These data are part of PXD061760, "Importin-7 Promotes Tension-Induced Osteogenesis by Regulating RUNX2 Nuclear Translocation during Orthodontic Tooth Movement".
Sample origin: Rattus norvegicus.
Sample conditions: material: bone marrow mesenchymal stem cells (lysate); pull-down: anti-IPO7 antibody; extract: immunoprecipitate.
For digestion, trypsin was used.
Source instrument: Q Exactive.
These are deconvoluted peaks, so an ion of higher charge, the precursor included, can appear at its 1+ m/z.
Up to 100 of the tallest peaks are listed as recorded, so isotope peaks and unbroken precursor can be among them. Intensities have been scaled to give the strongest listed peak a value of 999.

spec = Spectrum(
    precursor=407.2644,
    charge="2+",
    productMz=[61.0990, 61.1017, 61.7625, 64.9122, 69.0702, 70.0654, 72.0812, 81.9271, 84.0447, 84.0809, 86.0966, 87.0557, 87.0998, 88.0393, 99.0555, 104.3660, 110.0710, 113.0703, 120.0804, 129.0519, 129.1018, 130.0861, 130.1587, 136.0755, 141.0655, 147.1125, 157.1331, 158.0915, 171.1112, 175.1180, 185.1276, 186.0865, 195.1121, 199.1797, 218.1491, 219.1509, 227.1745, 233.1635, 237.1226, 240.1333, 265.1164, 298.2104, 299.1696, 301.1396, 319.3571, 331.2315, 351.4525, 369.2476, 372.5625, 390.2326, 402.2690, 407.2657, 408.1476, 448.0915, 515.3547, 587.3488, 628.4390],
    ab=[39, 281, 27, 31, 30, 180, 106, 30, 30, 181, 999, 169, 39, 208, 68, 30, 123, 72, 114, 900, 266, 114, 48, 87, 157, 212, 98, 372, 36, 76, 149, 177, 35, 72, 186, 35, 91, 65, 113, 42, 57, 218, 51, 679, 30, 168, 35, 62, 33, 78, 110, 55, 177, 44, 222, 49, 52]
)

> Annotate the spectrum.
147.11 -> y1+, 218.15 -> y2+, 331.23 -> y3+, 402.27 -> y4+, 515.35 -> y5+, 628.44 -> y6+, 186.09 -> b2+, 299.17 -> b3+, 129.10 -> y1-H2O+, 130.09 -> y1-NH3+, 87.06 -> a1+, 158.09 -> a2+, 298.21 -> int ALL, 369.25 -> int ALLA, 84.08 -> imm. K-NH3, 86.10 -> imm. L/I, 87.10 -> imm. L/I iso1, 219.15 -> y2+ iso1

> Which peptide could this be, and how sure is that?
1. NALLALAK (confidence 99%)